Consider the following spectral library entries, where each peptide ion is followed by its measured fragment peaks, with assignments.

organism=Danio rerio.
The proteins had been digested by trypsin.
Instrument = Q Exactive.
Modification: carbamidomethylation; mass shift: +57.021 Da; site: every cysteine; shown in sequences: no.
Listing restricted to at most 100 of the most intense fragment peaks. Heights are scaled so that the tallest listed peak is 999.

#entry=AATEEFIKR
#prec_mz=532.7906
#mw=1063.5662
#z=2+
Product m/z	int	ion
74.061	310	imm(T)
84.045	167	imm(E-H2O)
84.081	199	imm(K-NH3)
86.097	478	imm(L/I)
87.056	121
88.040	283
101.071	75
102.055	72	imm(E)
110.072	184
112.087	75	imm(R-NH3)
115.087	833	a2
120.081	790	imm(F)
129.102	543
130.065	134
130.087	90
136.076	89
143.081	647	b2
145.097	78	internal-AT-CO
147.113	174
155.081	63	internal-AT-H2O
158.093	80	y1-NH3
166.062	119
170.154	75
173.092	86	internal-AT
175.087	94
175.119	868	y1
185.092	96
187.108	84
197.129	96
198.125	83
199.108	108
200.140	69
203.102	310	internal-TE-CO
209.140	84
213.086	137	internal-TE-H2O
217.096	190
220.109	73
226.118	185	b3-H2O
231.097	394	internal-TE
234.123	710
237.134	222
244.129	164	b3
245.094	125
248.160	65
255.145	202
262.118	164
267.149	68
284.125	69
286.151	66
286.187	60	y2-NH3
303.178	206
303.215	195	y2
337.704	127	y5-H2O²⁺
346.181	79
346.709	84	y5²⁺
355.165	91	b4-H2O
360.142	110	internal-TEE
372.199	128
386.699	156
387.277	72
402.223	215	y6-H2O²⁺
411.230	116	y6²⁺
416.297	225	y3
422.227	59
426.680	58
434.742	80
436.200	86
452.747	268	y7-H2O²⁺
455.336	329
461.753	633	y7²⁺
466.749	109
483.759	253
488.266	203	y8-H2O²⁺
497.271	295	y8²⁺
515.272	65
523.784	163	prec-H2O²⁺
524.760	191
525.253	182
535.263	86
536.271	119
563.365	665	y4
601.260	64
605.329	58
649.305	85
650.314	126
674.399	96	y5-H2O
690.359	59
692.408	999	y5
715.306	81
736.339	298
737.337	427
772.410	108
801.347	121
802.341	151
803.452	75
821.451	629	y6
829.451	413
895.400	98
922.498	594	y7
959.401	63
P(correct): 99%